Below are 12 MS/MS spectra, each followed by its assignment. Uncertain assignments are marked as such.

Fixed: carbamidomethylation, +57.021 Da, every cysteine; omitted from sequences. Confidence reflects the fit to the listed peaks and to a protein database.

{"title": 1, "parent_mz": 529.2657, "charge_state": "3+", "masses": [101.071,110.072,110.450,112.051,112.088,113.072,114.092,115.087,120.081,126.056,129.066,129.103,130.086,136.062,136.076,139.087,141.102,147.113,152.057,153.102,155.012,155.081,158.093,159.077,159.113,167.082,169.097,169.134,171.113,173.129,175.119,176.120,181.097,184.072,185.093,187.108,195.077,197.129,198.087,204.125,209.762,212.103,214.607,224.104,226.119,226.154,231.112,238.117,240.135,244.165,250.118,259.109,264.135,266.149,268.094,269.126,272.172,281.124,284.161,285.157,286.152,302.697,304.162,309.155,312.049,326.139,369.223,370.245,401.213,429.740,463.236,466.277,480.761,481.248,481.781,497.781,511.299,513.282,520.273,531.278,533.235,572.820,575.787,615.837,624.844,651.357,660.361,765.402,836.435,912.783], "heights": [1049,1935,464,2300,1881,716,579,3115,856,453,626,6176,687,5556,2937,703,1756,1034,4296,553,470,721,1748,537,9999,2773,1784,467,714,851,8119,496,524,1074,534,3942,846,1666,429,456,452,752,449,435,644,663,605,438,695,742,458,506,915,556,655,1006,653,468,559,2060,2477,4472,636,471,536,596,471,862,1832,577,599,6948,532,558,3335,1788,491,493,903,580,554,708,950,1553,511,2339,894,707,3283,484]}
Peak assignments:
| m/z | ion |
|---|---|
| 159.11 | a2 |
| 175.12 | y1 |
| 466.28 | y4 |
| 187.11 | b2 |
| 651.36 | y12-H3PO4 2+ |
| 112.09 | Imm-R-NH3 |
| 169.10 | b2-H2O |
| 158.09 | y1-NH3 |
| 615.84 | y11-H3PO4 2+ |
| 101.07 | Imm-Q |
| 240.14 | b3-H2O |
| 272.17 | y2 |
| 176.12 | y1 isotope |
| 369.22 | y3 |
Best hit: SVASQNRPVT(ph)PPPR (medium) / SVAS(ph)QNRPVTPPPR (very low)
Same sequence; the site is what is uncertain.
From protein: AMI1 protein (eat-3, Q7SDY4)
Residues: 716-729
Species: Neurospora crassa

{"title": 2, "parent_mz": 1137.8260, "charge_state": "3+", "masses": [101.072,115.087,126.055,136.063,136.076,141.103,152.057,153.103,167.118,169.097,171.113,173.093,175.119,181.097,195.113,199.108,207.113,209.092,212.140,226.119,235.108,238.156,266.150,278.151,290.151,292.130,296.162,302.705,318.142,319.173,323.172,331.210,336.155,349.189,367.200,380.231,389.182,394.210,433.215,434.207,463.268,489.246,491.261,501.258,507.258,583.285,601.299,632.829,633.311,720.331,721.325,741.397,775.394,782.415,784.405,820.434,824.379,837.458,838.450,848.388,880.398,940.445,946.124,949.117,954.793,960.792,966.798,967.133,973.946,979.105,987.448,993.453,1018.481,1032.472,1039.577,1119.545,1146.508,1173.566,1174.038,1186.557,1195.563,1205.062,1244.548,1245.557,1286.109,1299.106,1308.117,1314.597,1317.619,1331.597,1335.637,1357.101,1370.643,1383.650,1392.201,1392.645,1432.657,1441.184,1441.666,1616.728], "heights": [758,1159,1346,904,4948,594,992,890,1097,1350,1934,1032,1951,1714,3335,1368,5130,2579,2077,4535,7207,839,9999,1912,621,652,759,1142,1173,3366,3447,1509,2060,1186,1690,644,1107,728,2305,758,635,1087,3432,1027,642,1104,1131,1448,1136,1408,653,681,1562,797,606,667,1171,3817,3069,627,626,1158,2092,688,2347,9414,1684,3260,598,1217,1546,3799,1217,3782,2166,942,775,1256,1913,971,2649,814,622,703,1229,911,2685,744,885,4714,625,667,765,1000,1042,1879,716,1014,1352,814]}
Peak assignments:
| m/z | ion |
|---|---|
| 266.15 | internal PPA |
| 235.11 | b2 |
| 207.11 | a2 |
| 136.08 | Imm-Y |
| 1331.60 | y13 |
| 1032.47 | y10 |
| 323.17 | internal PQP |
| 491.26 | internal PPAPQ |
| 319.17 | y3 |
| 336.16 | b3 |
| 175.12 | y1 |
| 278.15 | internal TPP-H2O |
| 367.20 | internal ATPP |
| 720.33 | y7 |
| 1018.48 | y20-H3PO4 2+ |
| 318.14 | b3-H2O |
| 601.30 | b6 |
| 583.29 | b6-H2O |
| 1616.73 | y16 |
| 1146.51 | y11 |
| 296.16 | internal TPP |
| 101.07 | Imm-Q |
| 394.21 | internal PAPQ |
| 1357.10 | y26-H3PO4 2+ |
| 848.39 | y8 |
| 1244.55 | y24-H3PO4 2+ |
Best hit: YATPPAPQPSTS(ph)RPPS(ph)GLDGQNPSQSAENGSR (low) / YATPPAPQPS(ph)TSRPPS(ph)GLDGQNPSQSAENGSR (very low) / YATPPAPQPST(ph)SRPPS(ph)GLDGQNPSQSAENGSR (very low) / YATPPAPQPS(ph)TS(ph)RPPSGLDGQNPSQSAENGSR (very low)
Same sequence; the site is what is uncertain.
From protein: TEM1 (NCU08878, Q7S789)
Residues: 77-108
Species: Neurospora crassa

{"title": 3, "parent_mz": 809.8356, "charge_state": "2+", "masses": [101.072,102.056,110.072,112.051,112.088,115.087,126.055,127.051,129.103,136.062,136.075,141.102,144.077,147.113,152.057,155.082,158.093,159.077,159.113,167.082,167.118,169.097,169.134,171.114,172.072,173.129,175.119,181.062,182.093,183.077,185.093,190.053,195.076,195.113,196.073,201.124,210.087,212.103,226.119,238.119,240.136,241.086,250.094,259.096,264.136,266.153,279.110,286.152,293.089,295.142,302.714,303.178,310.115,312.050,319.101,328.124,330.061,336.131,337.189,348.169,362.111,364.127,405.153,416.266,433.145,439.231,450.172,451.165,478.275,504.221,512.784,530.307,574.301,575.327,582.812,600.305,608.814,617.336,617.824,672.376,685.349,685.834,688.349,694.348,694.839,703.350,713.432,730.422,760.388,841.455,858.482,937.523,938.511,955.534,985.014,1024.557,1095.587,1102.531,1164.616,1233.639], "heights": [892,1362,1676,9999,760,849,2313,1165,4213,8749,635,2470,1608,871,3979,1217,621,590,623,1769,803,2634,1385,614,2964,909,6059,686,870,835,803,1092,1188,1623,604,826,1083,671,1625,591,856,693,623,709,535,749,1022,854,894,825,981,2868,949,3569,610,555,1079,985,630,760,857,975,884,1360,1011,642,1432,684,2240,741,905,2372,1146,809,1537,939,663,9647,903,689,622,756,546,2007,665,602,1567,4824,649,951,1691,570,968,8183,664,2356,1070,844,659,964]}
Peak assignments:
| m/z | ion |
|---|---|
| 617.34 | y5 |
| 955.53 | y8 |
| 175.12 | y1 |
| 730.42 | y6 |
| 172.07 | b2 |
| 303.18 | y2 |
| 530.31 | y4 |
| 1024.56 | y9-H3PO4 |
| 478.28 | y8 2+ |
| 858.48 | y7 |
| 144.08 | a2 |
| 416.27 | y3 |
| 1095.59 | y10-H3PO4 |
| 938.51 | y8-NH3 |
| 841.46 | y7-NH3 |
| 600.31 | y5-NH3 |
| 512.78 | y9-H3PO4 2+ |
| 101.07 | Imm-Q |
| 286.15 | y2-NH3 |
| 112.09 | Imm-R-NH3 |
| 158.09 | y1-NH3 |
| 937.52 | y8-H2O |
| 328.12 | b4-H3PO4 |
Best hit: NGSS(ph)AS(ph)PQLSNLQR (low) / NGS(ph)SAS(ph)PQLSNLQR (low)
Same sequence; the site is what is uncertain.
From protein: Nrm1 (NCU04927, Q7S3U0)
Residues: 305-318
Species: Neurospora crassa

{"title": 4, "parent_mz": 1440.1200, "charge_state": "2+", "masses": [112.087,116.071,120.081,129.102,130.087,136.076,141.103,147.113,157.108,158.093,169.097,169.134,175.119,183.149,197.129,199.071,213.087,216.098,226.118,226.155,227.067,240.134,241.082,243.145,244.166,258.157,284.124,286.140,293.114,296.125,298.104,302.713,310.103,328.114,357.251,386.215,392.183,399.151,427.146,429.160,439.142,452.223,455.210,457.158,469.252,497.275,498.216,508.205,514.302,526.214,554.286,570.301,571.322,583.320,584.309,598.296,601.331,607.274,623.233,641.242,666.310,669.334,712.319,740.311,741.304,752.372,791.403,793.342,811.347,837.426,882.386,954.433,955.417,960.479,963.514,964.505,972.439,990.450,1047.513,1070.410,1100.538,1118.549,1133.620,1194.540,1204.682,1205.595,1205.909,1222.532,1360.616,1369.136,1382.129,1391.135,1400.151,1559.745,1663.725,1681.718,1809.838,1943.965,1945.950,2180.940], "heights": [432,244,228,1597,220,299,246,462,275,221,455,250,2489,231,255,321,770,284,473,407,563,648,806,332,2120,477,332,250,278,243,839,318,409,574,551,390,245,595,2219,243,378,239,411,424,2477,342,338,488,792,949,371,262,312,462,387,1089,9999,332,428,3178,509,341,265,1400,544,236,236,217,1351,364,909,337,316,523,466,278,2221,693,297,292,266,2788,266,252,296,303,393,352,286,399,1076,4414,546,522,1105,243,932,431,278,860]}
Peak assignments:
| m/z | ion |
|---|---|
| 601.33 | y5 |
| 1391.14 | prec-H3PO4 2+ |
| 1118.55 | y10 |
| 175.12 | y1 |
| 469.25 | b4-H3PO4 |
| 972.44 | b9-H3PO4 |
| 1663.73 | b16-H3PO4 |
| 598.30 | b5-H3PO4 |
| 1809.84 | y17 |
| 2180.94 | b21-H3PO4 |
| 514.30 | y4 |
| 960.48 | y8 |
| 1559.75 | y15 |
| 258.16 | b2 |
| 583.32 | y5-H2O |
| 112.09 | Imm-R-NH3 |
| 386.22 | b3 |
| 584.31 | y5-NH3 |
| 1222.53 | b11-H3PO4 |
| 497.28 | y4-NH3 |
| 669.33 | b6-H3PO4 |
| 136.08 | Imm-Y |
| 1047.51 | y9 |
| 1070.41 | b9 |
| 157.11 | y1-H2O |
| 1100.54 | y10-H2O |
| 120.08 | Imm-F |
| 158.09 | y1-NH3 |
Best hit: RTQT(ph)EATSDSYPGTADASPFDSPLER (fairly high)
Theoretical neutral mass: 2878.2294 Da
Cleavages seen: 10 of 25
From protein: Delta-12 fatty acid desaturase (ods, Q7S463)
Residues: 18-43
Species: Neurospora crassa

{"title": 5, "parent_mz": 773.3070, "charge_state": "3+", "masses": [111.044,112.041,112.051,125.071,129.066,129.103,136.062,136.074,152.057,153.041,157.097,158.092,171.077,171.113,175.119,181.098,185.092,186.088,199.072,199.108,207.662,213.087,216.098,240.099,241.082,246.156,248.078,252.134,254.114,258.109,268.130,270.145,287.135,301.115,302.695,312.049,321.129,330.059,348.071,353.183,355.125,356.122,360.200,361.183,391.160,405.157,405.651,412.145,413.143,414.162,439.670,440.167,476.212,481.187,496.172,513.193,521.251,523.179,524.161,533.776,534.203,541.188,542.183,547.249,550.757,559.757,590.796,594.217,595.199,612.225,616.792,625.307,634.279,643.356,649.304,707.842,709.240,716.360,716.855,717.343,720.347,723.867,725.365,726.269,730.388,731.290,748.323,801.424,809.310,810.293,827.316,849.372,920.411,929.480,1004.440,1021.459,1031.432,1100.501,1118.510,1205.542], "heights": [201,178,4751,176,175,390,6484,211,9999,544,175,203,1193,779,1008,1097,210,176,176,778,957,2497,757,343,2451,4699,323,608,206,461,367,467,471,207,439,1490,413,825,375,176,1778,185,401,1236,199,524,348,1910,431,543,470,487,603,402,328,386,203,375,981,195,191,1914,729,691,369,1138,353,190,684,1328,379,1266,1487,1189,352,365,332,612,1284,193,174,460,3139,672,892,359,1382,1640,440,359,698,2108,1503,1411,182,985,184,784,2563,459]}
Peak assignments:
| m/z | ion |
|---|---|
| 246.16 | y2 |
| 1118.51 | y11 |
| 241.08 | b2-H3PO4 |
| 849.37 | y8 |
| 541.19 | b5-H3PO4 |
| 412.15 | b4-H3PO4 |
| 355.13 | b3-H3PO4 |
| 920.41 | y9 |
| 634.28 | y6 |
| 748.32 | y7 |
| 612.23 | b6-H3PO4 |
| 361.18 | y3 |
| 559.76 | y11 2+ |
| 181.10 | y3 2+ |
| 175.12 | y1 |
| 1021.46 | y10 |
| 1100.50 | y11-H2O |
| 827.32 | b8-H3PO4 |
| 547.25 | y5 |
| 726.27 | b7-H3PO4 |
| 252.13 | internal PTA-H2O |
| 476.21 | y4 |
| 287.14 | internal ANT |
| 270.15 | internal PTA |
| 258.11 | internal GEA |
| 1205.54 | y12 |
| 550.76 | y11-H2O 2+ |
| 731.29 | y7-NH3 |
| 240.10 | internal GEA-H2O |
| 301.12 | internal ENG |
| 158.09 | y1-NH3 |
| 1004.44 | y10-NH3 |
Best hit: (ac)-S(ph)ENGEANTSTSPTATNSADDAR (high)
Theoretical neutral mass: 2316.8979 Da
Cleavages seen: 12 of 21
From protein: Heat shock factor binding protein 1 (NCU16966, V5IM18)
Residues: 2-23
Species: Neurospora crassa

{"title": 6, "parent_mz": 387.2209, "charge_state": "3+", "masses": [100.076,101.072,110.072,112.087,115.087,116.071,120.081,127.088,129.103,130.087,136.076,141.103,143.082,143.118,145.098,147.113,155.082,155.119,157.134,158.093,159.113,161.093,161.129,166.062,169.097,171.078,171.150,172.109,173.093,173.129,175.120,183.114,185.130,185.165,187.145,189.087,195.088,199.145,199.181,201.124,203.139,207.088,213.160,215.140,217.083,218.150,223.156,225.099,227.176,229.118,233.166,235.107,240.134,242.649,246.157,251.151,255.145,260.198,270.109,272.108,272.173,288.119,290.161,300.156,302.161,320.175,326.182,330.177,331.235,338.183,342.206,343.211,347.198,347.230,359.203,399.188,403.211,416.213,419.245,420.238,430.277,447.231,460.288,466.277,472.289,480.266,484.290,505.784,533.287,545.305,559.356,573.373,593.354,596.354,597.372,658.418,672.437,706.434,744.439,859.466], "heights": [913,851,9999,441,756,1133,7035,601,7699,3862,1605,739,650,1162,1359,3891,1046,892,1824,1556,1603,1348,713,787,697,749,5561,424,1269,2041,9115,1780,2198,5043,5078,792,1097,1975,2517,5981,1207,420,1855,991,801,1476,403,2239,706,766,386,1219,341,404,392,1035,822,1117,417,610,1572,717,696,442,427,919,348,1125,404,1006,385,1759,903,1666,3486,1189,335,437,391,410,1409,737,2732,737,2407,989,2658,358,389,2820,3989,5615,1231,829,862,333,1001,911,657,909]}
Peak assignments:
| m/z | ion |
|---|---|
| 110.07 | Imm-H |
| 129.10 | y1-H2O |
| 120.08 | Imm-F |
| 147.11 | y1 |
| 130.09 | y1-NH3 |
| 484.29 | y4 |
| 183.11 | b2-NH3 |
| 347.23 | y3 |
| 399.19 | b4-NH3 |
| 330.18 | b6-NH3 2+ |
| 260.20 | y2 |
| 338.18 | internal IHS |
| 320.18 | internal IHS-H2O |
| 859.47 | y7 |
| 597.37 | y5 |
| 466.28 | y4-H2O |
| 288.12 | internal ATD |
| 744.44 | y6 |
| 416.21 | b4 |
| 270.11 | internal ATD-H2O |
| 242.65 | y4 2+ |
Best hit: KATDFIHSIK (high)
Theoretical neutral mass: 1158.6397 Da
Cleavages seen: 7 of 9
From protein: Eukaryotic translation initiation factor 3 subunit C (nip-1, Q7SBD4)
Residues: 693-702
Species: Neurospora crassa

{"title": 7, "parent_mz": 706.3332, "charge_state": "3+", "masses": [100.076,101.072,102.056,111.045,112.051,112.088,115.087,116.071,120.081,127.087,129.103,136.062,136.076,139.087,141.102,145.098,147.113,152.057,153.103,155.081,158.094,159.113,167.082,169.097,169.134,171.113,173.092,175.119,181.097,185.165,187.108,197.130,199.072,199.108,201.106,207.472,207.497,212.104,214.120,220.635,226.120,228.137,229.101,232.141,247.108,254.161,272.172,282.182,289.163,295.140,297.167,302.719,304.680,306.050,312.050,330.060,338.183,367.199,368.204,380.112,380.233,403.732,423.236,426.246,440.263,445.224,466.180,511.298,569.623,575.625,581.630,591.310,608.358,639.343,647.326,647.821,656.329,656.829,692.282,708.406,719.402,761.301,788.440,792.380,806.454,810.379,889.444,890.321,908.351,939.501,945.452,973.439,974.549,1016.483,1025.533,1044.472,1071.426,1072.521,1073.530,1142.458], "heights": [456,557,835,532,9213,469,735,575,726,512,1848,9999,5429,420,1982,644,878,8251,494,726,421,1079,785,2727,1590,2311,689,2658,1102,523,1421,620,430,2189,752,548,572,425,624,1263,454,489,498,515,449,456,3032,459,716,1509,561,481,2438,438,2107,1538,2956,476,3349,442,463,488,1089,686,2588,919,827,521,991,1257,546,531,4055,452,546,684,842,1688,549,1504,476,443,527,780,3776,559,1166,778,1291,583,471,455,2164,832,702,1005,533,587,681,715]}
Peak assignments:
| m/z | ion |
|---|---|
| 136.08 | Imm-Y |
| 608.36 | y6 |
| 806.45 | y8 |
| 368.20 | b4-H3PO4 |
| 175.12 | y1 |
| 440.26 | y4 |
| 304.68 | y6 2+ |
| 974.55 | y10 |
| 908.35 | b8 |
| 220.64 | y4 2+ |
| 423.24 | y4-NH3 |
| 1044.47 | b10-H3PO4 |
| 102.06 | Imm-E |
| 466.18 | b4 |
| 1142.46 | b10 |
| 810.38 | b8-H3PO4 |
| 692.28 | b6 |
| 1071.43 | b9 |
| 788.44 | y8-H2O |
| 511.30 | y5 |
| 403.73 | y8 2+ |
| 367.20 | internal PAPT |
| 112.09 | Imm-R-NH3 |
| 973.44 | b9-H3PO4 |
| 761.30 | b7-H2O |
| 158.09 | y1-NH3 |
Best hit: RGAT(ph)PESEYAPAPTPAPPAR via the M+1 peak (fairly high)
Theoretical neutral mass: 2114.9786 Da
Cleavages seen: 10 of 19

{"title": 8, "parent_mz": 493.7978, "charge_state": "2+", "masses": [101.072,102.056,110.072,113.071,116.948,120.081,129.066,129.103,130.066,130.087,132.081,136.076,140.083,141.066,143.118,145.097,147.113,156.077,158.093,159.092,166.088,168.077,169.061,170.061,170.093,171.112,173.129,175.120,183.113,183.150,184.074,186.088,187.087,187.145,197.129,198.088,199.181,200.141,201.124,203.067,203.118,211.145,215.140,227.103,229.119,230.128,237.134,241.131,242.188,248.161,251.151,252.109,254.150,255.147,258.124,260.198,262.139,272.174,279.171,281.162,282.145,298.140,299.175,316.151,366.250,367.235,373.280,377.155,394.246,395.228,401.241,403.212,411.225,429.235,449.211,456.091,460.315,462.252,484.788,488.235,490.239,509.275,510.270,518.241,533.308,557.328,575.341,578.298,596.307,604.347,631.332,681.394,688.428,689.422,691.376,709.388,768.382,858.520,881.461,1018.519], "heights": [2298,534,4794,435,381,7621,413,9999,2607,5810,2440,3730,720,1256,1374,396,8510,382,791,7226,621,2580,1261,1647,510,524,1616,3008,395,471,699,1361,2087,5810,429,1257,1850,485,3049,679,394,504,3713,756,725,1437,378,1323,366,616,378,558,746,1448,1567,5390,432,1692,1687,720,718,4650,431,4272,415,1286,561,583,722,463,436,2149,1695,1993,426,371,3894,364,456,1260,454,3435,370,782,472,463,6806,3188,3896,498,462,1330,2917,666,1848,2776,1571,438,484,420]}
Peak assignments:
| m/z | ion |
|---|---|
| 129.10 | y1-H2O |
| 147.11 | y1 |
| 575.34 | y5 |
| 130.09 | y1-NH3 |
| 260.20 | y2 |
| 298.14 | internal IDS-H2O |
| 316.15 | internal IDS |
| 596.31 | b6-H2O |
| 460.32 | y4 |
| 509.28 | b5-H2O |
| 688.43 | y6 |
| 709.39 | b7-H2O |
| 168.08 | b2-H2O |
| 101.07 | a1 |
| 429.24 | internal LIDS |
| 279.17 | y5-H2O 2+ |
| 186.09 | b2 |
| 169.06 | b2-NH3 |
| 158.09 | a2 |
| 394.25 | b4-H2O |
| 281.16 | b3-H2O |
| 282.15 | b3-NH3 |
| 373.28 | y3 |
| 395.23 | b4-NH3 |
| 557.33 | y5-H2O |
| 484.79 | prec-H2O 2+ |
| 858.52 | y8 |
| 299.18 | b3 |
| 242.19 | y2-H2O |
Best hit: QGLIDSLIK (high)
Theoretical neutral mass: 985.5808 Da
Cleavages seen: 8 of 8
From protein: Large ribosomal subunit protein uL3m (mrpl9, Q1K8T6)
Residues: 359-367
Species: Neurospora crassa

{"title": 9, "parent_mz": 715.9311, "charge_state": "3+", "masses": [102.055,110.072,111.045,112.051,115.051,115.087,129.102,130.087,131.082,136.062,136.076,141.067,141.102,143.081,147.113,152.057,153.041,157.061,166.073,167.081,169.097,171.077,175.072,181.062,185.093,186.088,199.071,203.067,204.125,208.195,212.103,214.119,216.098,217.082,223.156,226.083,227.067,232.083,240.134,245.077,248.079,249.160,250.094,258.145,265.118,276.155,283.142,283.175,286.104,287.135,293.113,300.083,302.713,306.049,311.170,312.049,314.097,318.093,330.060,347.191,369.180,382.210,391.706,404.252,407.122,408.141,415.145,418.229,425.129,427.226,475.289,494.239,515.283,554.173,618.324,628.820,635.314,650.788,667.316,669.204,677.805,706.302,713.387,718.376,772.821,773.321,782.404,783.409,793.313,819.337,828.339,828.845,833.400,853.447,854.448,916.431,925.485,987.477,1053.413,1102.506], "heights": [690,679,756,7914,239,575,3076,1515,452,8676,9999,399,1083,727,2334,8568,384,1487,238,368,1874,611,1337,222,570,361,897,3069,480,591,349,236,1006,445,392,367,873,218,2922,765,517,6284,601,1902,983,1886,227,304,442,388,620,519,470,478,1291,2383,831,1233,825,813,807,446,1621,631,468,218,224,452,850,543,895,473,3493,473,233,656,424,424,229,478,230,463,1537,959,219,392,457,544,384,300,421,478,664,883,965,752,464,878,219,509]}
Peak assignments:
| m/z | ion |
|---|---|
| 136.08 | Imm-Y |
| 249.16 | a2 |
| 129.10 | y1-H2O |
| 147.11 | y1 |
| 258.15 | y2-H2O |
| 276.16 | y2 |
| 130.09 | y1-NH3 |
| 718.38 | y6 |
| 475.29 | y4 |
| 987.48 | y9-H3PO4 |
| 916.43 | y8-H3PO4 |
| 102.06 | Imm-E |
| 833.40 | y7 |
| 404.25 | y3 |
| 1102.51 | y10-H3PO4 |
| 494.24 | y9-H3PO4 2+ |
| 408.14 | internal YED |
Best hit: LYEDES(ph)EDAT(ph)DNEAKEK (low) / LY(ph)EDESEDAT(ph)DNEAKEK (low)
Same sequence; the site is what is uncertain.
From protein: Pre-rRNA processing protein Esf1 (NCU04485, Q7RYC2)
Residues: 80-96
Species: Neurospora crassa

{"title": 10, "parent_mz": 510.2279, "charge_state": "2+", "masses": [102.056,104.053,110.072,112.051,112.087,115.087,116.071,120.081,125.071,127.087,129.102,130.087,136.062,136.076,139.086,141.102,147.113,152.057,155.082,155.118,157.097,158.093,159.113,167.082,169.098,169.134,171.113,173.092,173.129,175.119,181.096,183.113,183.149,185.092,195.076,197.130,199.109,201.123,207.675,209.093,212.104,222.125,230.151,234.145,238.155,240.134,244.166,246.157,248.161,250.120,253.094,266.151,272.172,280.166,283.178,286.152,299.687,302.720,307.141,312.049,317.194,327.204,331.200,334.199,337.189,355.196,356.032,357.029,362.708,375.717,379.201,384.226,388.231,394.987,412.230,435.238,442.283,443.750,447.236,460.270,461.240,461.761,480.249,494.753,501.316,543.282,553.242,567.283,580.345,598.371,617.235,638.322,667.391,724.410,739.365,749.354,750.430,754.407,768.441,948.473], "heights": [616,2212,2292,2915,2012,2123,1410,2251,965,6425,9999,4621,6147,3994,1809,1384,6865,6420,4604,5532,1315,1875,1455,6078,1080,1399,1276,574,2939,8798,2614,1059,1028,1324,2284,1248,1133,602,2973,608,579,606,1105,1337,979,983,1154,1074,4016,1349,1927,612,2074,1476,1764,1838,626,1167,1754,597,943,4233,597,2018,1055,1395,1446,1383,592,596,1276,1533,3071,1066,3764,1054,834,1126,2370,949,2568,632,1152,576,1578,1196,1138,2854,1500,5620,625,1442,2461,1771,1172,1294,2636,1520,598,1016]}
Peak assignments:
| m/z | ion |
|---|---|
| 129.10 | y1-H2O |
| 147.11 | y1 |
| 130.09 | y1-NH3 |
| 248.16 | y2 |
| 567.28 | y5 |
| 461.24 | prec-H3PO4 2+ |
| 104.05 | Imm-M |
| 253.09 | a2 |
| 638.32 | y6 |
| 355.20 | b4-H3PO4 |
| 379.20 | y3 |
| 543.28 | b6-H3PO4 |
| 739.37 | y7 |
| 480.25 | y4 |
| 230.15 | y2-H2O |
| 183.11 | b2-H3PO4 |
Best hit: S(ph)ITASTMTK (fairly high)
Theoretical neutral mass: 1018.4406 Da
Cleavages seen: 7 of 8
From protein: Erythromycin esterase (NCU00222, U9W362)
Residues: 441-449
Species: Neurospora crassa

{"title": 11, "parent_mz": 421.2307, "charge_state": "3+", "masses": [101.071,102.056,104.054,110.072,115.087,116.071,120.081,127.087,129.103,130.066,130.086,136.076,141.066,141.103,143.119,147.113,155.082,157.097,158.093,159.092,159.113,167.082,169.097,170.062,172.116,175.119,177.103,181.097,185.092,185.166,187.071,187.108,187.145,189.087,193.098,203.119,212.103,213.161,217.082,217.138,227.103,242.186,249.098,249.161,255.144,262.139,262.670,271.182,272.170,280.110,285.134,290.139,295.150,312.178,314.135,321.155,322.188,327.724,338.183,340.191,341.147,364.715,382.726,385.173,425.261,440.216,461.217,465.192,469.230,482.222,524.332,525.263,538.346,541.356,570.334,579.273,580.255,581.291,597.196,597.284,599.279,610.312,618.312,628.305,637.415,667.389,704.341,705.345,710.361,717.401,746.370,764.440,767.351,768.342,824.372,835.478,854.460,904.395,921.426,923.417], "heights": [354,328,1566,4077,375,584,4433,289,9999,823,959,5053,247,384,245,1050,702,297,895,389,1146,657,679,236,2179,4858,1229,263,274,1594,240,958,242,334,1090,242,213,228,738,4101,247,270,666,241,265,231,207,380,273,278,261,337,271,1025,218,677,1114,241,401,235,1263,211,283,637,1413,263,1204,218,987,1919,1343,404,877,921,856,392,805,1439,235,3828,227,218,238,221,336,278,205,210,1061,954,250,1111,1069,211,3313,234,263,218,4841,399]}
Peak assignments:
| m/z | ion |
|---|---|
| 175.12 | y1 |
| 921.43 | y8 |
| 120.08 | Imm-F |
| 824.37 | y7 |
| 482.22 | y3 |
| 185.17 | a2 |
| 581.29 | y4 |
| 341.15 | internal PGGE |
| 461.22 | y8 2+ |
| 322.19 | y2 |
| 767.35 | y6 |
| 158.09 | y1-NH3 |
| 525.26 | y9 2+ |
| 102.06 | Imm-E |
| 440.22 | internal PGGEV |
| 213.16 | b2 |
| 904.40 | y8-NH3 |
| 465.19 | y3-NH3 |
| 212.10 | internal PGG |
Best hit: VLKPGGEVCFR (high)
Theoretical neutral mass: 1260.6649 Da
Cleavages seen: 8 of 10
From protein: tRNA N(3)-methylcytidine methyltransferase (NCU04647, Q1K6G8)
Residues: 269-279
Species: Neurospora crassa

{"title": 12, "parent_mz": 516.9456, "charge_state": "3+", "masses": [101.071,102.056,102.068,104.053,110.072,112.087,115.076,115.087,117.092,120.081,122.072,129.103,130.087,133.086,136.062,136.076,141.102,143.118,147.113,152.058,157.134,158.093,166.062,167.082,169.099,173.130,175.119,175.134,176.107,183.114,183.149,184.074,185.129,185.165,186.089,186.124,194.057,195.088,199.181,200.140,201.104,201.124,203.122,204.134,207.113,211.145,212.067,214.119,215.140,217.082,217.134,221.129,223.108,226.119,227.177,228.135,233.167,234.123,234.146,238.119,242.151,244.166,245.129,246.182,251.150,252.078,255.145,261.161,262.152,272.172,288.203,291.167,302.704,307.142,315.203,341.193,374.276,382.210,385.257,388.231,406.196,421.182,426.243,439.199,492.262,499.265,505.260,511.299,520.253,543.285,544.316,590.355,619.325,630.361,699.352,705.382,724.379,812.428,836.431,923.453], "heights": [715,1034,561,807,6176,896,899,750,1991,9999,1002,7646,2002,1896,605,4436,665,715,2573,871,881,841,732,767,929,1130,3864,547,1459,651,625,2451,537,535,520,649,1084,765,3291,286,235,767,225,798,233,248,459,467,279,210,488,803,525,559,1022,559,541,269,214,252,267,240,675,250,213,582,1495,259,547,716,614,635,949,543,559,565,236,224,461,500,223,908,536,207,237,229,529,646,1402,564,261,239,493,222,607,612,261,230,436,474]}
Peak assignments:
| m/z | ion |
|---|---|
| 129.10 | y1-H2O |
| 199.18 | a2 |
| 147.11 | y1 |
| 130.09 | y1-NH3 |
| 227.18 | b2 |
| 104.05 | Imm-M |
| 705.38 | y6 |
| 923.45 | y8 |
| 836.43 | y7 |
| 246.18 | y2 |
| 590.36 | y5 |
| 374.28 | y3 |
Best hit: ILIANTSMDTDKVK (fairly high)
Theoretical neutral mass: 1547.8229 Da
Cleavages seen: 8 of 13
From protein: T-complex protein 1 subunit beta (NCU02207, Q7S465)
Residues: 234-247
Species: Neurospora crassa

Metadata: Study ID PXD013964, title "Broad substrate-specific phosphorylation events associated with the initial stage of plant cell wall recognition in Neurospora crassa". Taxon: Neurospora crassa. Protease: trypsin. Acquisition instrument: Q Exactive.